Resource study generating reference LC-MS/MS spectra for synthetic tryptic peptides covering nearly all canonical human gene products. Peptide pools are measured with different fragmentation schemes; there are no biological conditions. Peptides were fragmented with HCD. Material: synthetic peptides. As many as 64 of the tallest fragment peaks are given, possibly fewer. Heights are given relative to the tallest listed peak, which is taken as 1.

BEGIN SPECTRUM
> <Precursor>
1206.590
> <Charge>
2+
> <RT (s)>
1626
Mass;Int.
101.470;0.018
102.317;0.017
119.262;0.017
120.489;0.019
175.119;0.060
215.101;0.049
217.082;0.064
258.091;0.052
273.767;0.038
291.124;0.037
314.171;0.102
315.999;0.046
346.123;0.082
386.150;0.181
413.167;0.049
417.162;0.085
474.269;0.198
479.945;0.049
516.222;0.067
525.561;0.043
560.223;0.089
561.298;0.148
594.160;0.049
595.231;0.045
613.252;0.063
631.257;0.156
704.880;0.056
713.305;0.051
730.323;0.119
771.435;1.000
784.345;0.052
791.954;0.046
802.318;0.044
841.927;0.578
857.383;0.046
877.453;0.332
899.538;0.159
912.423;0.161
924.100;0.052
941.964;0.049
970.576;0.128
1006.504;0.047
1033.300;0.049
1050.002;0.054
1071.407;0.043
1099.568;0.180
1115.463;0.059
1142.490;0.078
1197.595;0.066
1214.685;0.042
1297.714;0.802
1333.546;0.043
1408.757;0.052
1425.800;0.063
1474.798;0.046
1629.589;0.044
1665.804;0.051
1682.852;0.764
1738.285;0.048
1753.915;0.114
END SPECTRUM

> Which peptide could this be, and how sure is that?
VDVSEEAPC[Carbamidomethyl]QPTEAKPISPTTR - 0.99

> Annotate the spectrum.
175.119 is y(1), 215.101 is b(2), 217.082 is internal-SE, 258.091 is internal-PC[Carbamidomethyl], 314.171 is b(3), 346.123 is internal-SEE, 386.150 is internal-PC[Carbamidomethyl]Q, 417.162 is internal-SEEA, 474.269 is y(4), 561.298 is y(5), 704.880 is y(13)-NH3^2+, 730.323 is b(7), 771.435 is y(7), 841.927 is y(15)^2+, 877.453 is y(16)^2+, 899.538 is y(8), 941.964 is y(17)^2+, 970.576 is y(9), 1006.504 is y(18)^2+, 1050.002 is y(19)^2+, 1115.463 is b(10), 1197.595 is prec-H2O^2+, 1297.714 is y(12), 1408.757 is y(13)-NH3, 1665.804 is y(15)-NH3, 1682.852 is y(15), 1753.915 is y(16)

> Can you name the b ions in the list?
b2, b3, b7 and b10.